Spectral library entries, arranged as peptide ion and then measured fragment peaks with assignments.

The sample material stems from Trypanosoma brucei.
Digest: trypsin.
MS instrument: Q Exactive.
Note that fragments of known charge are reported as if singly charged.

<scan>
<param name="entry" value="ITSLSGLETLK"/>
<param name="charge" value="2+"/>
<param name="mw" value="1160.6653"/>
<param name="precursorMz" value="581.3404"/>
<mz>1048.591 947.543 921.468 860.508 773.468 770.440 747.426 737.349 701.326 689.370 660.396 613.368 573.333 512.301 511.299 460.250 383.156 345.224 338.709 284.161 277.118 249.124 242.151 240.135 215.139 201.124 197.129 187.144 185.165 175.119 173.129 159.092 147.113 142.123 136.076 130.086 129.102 120.081 110.072 101.071</mz>
<h>357 922 263 275 324 255 753 215 284 308 223 514 309 692 271 472 311 296 216 296 554 364 222 269 419 456 239 796 463 657 677 464 365 222 546 220 453 999 261 305</h>
<ann>"y(10)" "y(9)" "" "y(8)" "" "" "y(7)" "" "" "" "y(6)" "" "" "" "" "" "" "" "" "b(3)-H2O" "" "" "" "" "b(2)" "" "b(2)-H2O" "a(2)" "" "" "" "" "y(1)" "" "" "y(1)-NH3" "y(1)-H2O" "" "" ""</ann>
</scan>
ID confidence: very high